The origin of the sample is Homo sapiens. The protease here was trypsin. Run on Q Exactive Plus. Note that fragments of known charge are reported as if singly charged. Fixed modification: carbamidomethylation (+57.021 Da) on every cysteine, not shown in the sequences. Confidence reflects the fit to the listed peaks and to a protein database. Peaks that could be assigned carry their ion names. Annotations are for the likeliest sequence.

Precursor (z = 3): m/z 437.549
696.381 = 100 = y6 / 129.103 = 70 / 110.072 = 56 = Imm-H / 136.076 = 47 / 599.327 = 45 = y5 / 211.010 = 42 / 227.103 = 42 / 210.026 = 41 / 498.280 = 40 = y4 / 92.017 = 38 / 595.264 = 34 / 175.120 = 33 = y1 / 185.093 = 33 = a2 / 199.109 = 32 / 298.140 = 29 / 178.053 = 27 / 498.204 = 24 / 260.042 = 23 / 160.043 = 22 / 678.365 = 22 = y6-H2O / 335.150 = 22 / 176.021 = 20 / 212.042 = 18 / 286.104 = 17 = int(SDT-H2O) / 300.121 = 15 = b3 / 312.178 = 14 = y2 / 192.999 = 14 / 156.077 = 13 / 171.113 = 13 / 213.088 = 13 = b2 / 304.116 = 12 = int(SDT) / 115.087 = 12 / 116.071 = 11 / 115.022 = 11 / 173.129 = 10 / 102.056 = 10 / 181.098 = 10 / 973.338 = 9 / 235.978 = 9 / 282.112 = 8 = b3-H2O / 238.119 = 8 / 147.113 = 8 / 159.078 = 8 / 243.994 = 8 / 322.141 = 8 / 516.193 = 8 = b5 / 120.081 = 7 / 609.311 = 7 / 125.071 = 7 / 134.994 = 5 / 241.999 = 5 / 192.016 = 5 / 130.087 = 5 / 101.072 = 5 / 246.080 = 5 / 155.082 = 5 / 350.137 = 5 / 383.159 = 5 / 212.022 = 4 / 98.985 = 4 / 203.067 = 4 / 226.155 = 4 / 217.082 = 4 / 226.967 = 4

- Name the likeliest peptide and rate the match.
  DPSDTVPTSVHR (0.99)

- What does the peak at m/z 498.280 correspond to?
  The signal at m/z 498.280 corresponds to y4, namely the last 4 residues (SVHR), charge 1+.